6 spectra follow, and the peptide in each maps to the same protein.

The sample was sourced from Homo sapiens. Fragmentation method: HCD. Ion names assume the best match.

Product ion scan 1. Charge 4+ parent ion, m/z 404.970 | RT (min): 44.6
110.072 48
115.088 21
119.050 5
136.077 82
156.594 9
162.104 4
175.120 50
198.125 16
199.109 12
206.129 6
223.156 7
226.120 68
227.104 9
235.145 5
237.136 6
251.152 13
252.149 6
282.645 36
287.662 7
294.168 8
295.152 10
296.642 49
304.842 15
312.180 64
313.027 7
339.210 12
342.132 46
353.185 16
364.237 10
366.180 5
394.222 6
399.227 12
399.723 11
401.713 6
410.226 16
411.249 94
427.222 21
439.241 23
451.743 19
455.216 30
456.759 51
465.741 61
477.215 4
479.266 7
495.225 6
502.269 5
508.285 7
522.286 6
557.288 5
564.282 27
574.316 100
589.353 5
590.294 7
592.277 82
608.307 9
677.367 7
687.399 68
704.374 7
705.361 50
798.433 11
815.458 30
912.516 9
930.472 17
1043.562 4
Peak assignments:
* 175.12 = y1
* 312.18 = y2
* 156.59 = y2²⁺
* 411.25 = y3
* 206.13 = y3²⁺
* 574.32 = y4
* 287.66 = y4²⁺
* 687.40 = y5
* 815.46 = y6
* 912.52 = y7
* 456.76 = y7²⁺
* 304.84 = y7³⁺
* 227.10 = b2
* 342.13 = b3
* 455.22 = b4
* 592.28 = b5
* 296.64 = b5²⁺
* 705.36 = b6
* 353.19 = b6²⁺
* 401.71 = b7²⁺
* 930.47 = b8
* 465.74 = b8²⁺
* 1043.56 = b9
* 522.29 = b9²⁺
* 294.17 = y2-H2O
* 295.15 = y2-NH3
* 394.22 = y3-NH3
* 557.29 = y4-NH3
* 798.43 = y6-NH3
* 399.72 = y6-NH3²⁺
* 199.11 = a2
* 427.22 = a4
* 564.28 = a5
* 677.37 = a6
* 198.13 = internal PQ-CO
* 223.16 = internal IH-CO
* 226.12 = internal PQ
* 237.14 = internal VH
* 251.15 = internal IH
* 364.24 = internal IHI
* 366.18 = internal DIH
* 479.27 = internal DIHI
* 495.23 = internal EDIH
* 502.27 = internal PQIY
* 110.07 = immonium H
* 136.08 = immonium Y
Proposed peptide: PEDIHIPQIYVHR (90%)

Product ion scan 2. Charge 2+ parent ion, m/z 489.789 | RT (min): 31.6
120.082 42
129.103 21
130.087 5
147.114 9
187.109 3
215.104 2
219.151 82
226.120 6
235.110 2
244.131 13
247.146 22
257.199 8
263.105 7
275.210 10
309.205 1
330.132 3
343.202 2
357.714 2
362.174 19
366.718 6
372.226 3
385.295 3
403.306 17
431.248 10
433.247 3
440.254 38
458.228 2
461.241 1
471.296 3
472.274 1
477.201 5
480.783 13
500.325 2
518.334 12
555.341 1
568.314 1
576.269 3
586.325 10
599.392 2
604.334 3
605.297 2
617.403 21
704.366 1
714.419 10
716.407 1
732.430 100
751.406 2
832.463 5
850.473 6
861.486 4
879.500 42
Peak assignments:
* 147.11 = y1
* 275.21 = y2
* 403.31 = y3
* 518.33 = y4
* 617.40 = y5
* 309.21 = y5²⁺
* 732.43 = y6
* 366.72 = y6²⁺
* 879.50 = y7
* 440.25 = y7²⁺
* 247.15 = b2
* 362.17 = b3
* 461.24 = b4
* 576.27 = b5
* 704.37 = b6
* 832.46 = b7
* 129.10 = y1-H2O
* 130.09 = y1-NH3
* 257.20 = y2-H2O
* 385.30 = y3-H2O
* 500.33 = y4-H2O
* 599.39 = y5-H2O
* 714.42 = y6-H2O
* 357.71 = y6-H2O²⁺
* 861.49 = y7-H2O
* 431.25 = y7-H2O²⁺
* 219.15 = a2
* 433.25 = a4
* 480.78 = p-H2O²⁺
* 187.11 = internal DV-CO
* 215.10 = internal DV
* 235.11 = internal FD-CO
* 244.13 = internal DK
* 263.11 = internal FD
* 330.13 = internal DVD
* 343.20 = internal VDK
* 372.23 = internal DKK
* 458.23 = internal DVDK
* 471.30 = internal VDKK
* 477.20 = internal FDVD
* 120.08 = immonium F
Proposed peptide: VFDVDKKK (99%)

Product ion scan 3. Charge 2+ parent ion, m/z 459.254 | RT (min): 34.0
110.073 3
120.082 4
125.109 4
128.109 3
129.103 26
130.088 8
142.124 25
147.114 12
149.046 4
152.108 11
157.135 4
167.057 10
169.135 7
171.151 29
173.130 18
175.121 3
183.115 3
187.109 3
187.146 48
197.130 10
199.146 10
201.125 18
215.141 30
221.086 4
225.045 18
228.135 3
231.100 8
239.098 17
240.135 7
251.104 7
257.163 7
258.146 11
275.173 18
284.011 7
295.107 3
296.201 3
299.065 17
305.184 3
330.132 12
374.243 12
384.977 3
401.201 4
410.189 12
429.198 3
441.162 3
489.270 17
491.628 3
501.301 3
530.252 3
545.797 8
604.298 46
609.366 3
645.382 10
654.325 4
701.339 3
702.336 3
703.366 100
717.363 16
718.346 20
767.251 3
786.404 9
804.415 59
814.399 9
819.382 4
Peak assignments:
* 147.11 = y1
* 275.17 = y2
* 374.24 = y3
* 489.27 = y4
* 604.30 = y5
* 703.37 = y6
* 804.42 = y7
* 215.14 = b2
* 129.10 = y1-H2O
* 130.09 = y1-NH3
* 257.16 = y2-H2O
* 258.15 = y2-NH3
* 786.40 = y7-H2O
* 197.13 = b2-H2O
* 296.20 = b3-H2O
* 187.15 = a2
* 173.13 = internal TV-CO
* 183.12 = internal TV-H2O
* 201.13 = internal TV
* 228.14 = internal VQ
* 330.13 = internal VDD
* 429.20 = internal VDDV
Proposed peptide: LTVDDVQK (99%)

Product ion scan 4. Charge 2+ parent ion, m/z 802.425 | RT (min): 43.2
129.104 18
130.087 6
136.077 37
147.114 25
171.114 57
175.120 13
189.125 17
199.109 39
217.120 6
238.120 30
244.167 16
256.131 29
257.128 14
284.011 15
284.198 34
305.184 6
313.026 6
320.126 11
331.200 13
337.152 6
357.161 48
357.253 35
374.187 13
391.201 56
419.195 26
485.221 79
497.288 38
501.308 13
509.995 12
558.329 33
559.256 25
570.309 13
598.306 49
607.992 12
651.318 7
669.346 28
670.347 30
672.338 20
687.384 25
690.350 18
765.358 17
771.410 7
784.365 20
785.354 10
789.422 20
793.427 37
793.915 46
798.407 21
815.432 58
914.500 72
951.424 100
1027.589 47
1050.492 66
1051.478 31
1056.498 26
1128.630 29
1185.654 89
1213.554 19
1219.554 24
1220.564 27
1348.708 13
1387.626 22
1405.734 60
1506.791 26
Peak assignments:
* 147.11 = y1
* 357.25 = y3
* 501.31 = y5
* 558.33 = y6
* 815.43 = y8
* 914.50 = y9
* 1027.59 = y10
* 1128.63 = y11
* 1185.65 = y12
* 1348.71 = y13
* 1405.73 = y14
* 1506.79 = y15
* 199.11 = b2
* 256.13 = b3
* 419.20 = b4
* 690.35 = b7
* 789.42 = b8
* 129.10 = y1-H2O
* 130.09 = y1-NH3
* 670.35 = y7-NH3
* 798.41 = y8-NH3
* 238.12 = b3-H2O
* 559.26 = b6-H2O
* 672.34 = b7-H2O
* 771.41 = b8-H2O
* 171.11 = a2
* 391.20 = a4
* 793.43 = p-H2O²⁺
* 793.92 = p-NH3²⁺
* 136.08 = immonium Y
Proposed peptide: PTGYGTLVQEGGSPIK (99%)

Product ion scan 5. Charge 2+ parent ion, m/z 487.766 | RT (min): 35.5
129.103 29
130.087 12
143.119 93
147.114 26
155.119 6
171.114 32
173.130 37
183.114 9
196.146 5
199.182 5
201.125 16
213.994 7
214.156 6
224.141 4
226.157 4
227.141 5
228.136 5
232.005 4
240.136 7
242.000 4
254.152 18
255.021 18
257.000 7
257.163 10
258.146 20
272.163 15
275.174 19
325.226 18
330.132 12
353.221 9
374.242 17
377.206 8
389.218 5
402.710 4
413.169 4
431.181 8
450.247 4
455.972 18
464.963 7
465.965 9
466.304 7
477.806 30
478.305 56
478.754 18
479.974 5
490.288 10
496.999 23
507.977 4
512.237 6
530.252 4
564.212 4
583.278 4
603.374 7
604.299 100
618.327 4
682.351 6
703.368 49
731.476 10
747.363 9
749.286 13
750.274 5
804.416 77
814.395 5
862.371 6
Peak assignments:
* 147.11 = y1
* 275.17 = y2
* 374.24 = y3
* 604.30 = y5
* 703.37 = y6
* 804.42 = y7
* 402.71 = y7²⁺
* 171.11 = b2
* 272.16 = b3
* 129.10 = y1-H2O
* 130.09 = y1-NH3
* 257.16 = y2-H2O
* 258.15 = y2-NH3
* 450.25 = y8-H2O²⁺
* 254.15 = b3-H2O
* 353.22 = b4-H2O
* 583.28 = b6-H2O
* 682.35 = b7-H2O
* 143.12 = a2
* 173.13 = internal TV-CO
* 183.11 = internal TV-H2O
* 201.13 = internal TV
* 228.14 = internal VQ
* 330.13 = internal VDD
* 431.18 = internal TVDD
Proposed peptide: GLTVDDVQK (99%)

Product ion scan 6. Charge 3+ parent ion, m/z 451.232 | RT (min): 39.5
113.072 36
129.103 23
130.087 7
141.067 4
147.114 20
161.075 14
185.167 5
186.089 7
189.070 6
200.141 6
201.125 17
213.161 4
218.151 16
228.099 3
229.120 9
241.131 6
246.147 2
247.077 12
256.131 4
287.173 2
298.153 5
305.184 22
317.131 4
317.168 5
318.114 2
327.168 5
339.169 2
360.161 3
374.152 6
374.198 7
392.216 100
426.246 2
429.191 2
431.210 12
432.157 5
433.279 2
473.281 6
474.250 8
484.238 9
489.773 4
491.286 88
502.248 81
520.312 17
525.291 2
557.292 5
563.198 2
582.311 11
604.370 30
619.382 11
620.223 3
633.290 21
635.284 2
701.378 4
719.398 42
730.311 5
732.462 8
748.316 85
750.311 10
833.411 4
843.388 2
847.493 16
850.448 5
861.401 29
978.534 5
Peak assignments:
* 147.11 = y1
* 218.15 = y2
* 305.18 = y3
* 392.22 = y4
* 491.29 = y5
* 246.15 = y5²⁺
* 604.37 = y6
* 719.40 = y7
* 850.45 = y8
* 317.17 = b3
* 431.21 = b5
* 502.25 = b6
* 633.29 = b7
* 748.32 = b8
* 861.40 = b9
* 129.10 = y1-H2O
* 130.09 = y1-NH3
* 200.14 = y2-H2O
* 201.13 = y2-NH3
* 287.17 = y3-H2O
* 833.41 = y8-NH3
* 484.24 = b6-H2O
* 730.31 = b8-H2O
* 843.39 = b9-H2O
* 474.25 = a6
* 161.08 = internal GM-CO
* 185.17 = internal LV-CO
* 186.09 = internal GGA
* 189.07 = internal GM
* 213.16 = internal LV
* 229.12 = internal DL
* 247.08 = internal MD
* 317.13 = internal MGGA
* 318.11 = internal AMD
* 360.16 = internal MDL
Proposed peptide: KGMGGAMDLVSSAK (99%)

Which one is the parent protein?
Succinyl-CoA:3-ketoacid coenzyme A transferase 1, mitochondrial (OXCT1, P55809).

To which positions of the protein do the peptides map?
PTGYGTLVQEGGSPIK (158-173), PEDIHIPQIYVHR (256-268), KGMGGAMDLVSSAK (421-434), VFDVDKKK (475-482), GLTVDDVQK (492-500), LTVDDVQK (493-500).

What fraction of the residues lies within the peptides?
60 of 520 residues (12%).